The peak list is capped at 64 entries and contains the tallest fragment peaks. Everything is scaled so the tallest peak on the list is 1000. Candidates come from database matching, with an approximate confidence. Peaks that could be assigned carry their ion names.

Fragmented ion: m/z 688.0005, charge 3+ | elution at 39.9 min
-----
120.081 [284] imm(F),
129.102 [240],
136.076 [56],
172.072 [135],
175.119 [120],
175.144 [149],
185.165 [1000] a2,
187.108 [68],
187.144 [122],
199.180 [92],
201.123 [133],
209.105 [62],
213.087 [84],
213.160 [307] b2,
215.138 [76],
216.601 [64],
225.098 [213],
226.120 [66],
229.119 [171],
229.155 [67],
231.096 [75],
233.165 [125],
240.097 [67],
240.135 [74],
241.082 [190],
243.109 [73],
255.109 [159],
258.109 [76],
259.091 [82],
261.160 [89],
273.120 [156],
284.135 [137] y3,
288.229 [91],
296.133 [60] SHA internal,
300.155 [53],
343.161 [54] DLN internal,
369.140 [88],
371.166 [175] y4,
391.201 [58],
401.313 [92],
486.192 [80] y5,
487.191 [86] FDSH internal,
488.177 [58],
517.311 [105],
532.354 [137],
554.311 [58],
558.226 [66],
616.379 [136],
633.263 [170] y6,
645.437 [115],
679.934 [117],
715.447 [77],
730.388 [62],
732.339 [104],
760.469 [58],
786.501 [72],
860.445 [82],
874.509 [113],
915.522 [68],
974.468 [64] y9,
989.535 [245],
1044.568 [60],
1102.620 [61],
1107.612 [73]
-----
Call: LVEEQNFDLNKVFDSHAG (very likely)
Mods: none; Formula: C91H136N24O31; Calculated monoisotopic mass: 2060.9803 Da; Error: -0.3 ppm; Share of listed intensity explained: 31%; Backbone bonds with an ion: 6 of 17

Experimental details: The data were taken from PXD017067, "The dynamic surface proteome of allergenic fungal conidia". The study profiles surface-exposed and secreted proteins of allergenic fungal conidia by trypsin shaving, comparing the Aspergillus fumigatus surface proteome across growth temperatures and germination stages, and extends the comparison to Alternaria alternata, Penicillium rubens and Cladosporium herbarum. Conditions of this sample: organism: Alternaria alternata; material: resting conidia. The digestion used trypsin. Instrument used: Q Exactive.